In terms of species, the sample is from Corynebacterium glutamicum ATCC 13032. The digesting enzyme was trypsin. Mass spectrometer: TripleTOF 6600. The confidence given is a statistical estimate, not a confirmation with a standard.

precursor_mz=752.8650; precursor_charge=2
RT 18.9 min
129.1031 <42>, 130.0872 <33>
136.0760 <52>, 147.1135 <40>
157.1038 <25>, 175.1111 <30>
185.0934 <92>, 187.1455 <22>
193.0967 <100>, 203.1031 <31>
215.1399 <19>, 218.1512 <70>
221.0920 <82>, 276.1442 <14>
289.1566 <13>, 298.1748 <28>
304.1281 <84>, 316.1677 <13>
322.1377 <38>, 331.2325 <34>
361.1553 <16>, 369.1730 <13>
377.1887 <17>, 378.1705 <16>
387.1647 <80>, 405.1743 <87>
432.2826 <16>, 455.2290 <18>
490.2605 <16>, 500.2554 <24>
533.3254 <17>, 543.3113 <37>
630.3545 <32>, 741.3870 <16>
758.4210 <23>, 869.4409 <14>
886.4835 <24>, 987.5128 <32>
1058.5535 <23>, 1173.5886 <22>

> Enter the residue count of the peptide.
Number of residues: 14.

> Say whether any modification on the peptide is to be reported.
No, nothing to report.

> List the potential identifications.
TTEDATQQSGPLTR
Conf.: firm

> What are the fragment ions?
630.3545  y6
758.4210  y7 +Q
886.4835  y8 +Q
987.5128  y9 +T
1058.5535  y10 +A
1173.5886  y11 +D
203.1031  b2 +TT
741.3870  y7-NH3
869.4409  y8-NH3
185.0934  b2-H2O
175.1111  a2

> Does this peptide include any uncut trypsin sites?
Missed sites: 0.

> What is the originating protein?
site-specific DNA-methyltransferase (adenine-specific) (Cgl0738, Q8NSD8), residues 42 to 55.

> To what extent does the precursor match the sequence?
The deviation from the calculated m/z of 752.8655 is -0.7 ppm.